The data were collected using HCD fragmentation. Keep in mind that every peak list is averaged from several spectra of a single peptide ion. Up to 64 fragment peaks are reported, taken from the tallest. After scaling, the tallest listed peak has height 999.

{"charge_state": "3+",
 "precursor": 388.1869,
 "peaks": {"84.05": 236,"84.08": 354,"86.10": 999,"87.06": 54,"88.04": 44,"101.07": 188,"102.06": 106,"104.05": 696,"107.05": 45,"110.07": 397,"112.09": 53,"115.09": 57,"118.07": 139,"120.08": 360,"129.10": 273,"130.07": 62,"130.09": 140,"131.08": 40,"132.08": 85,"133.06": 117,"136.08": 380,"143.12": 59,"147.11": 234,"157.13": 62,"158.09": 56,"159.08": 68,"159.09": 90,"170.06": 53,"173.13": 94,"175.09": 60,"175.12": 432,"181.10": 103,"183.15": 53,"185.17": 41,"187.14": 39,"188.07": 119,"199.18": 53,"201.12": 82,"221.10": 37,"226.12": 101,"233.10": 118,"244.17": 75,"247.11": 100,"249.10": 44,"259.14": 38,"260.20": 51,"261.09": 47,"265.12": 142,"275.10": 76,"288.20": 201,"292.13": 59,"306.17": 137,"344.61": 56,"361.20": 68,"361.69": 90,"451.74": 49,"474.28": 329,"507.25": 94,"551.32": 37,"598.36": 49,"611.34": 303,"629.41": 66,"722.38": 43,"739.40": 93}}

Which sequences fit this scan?
MEYQHWLR (secure)

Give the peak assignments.
immonium E-H2O 84.05
immonium L/I 86.10
immonium Q 101.07
immonium E 102.06
immonium M 104.05
immonium H 110.07
immonium R-NH3 112.09
immonium Y 136.08
y1-NH3+ 158.09
immonium W 159.09
y1+ 175.12
a2+ 233.10
b2+ 261.09
y2+ 288.20
internal YQ 292.13
y4++ 306.17
y5-NH3++ 361.69
y6++ 451.74
y3+ 474.28
y7-H2O++ 507.25
y4+ 611.34
y5-NH3+ 722.38
y5+ 739.40

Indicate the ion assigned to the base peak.
m/z 86.10 is labelled immonium L/I, which refers to the immonium ion of leucine or isoleucine.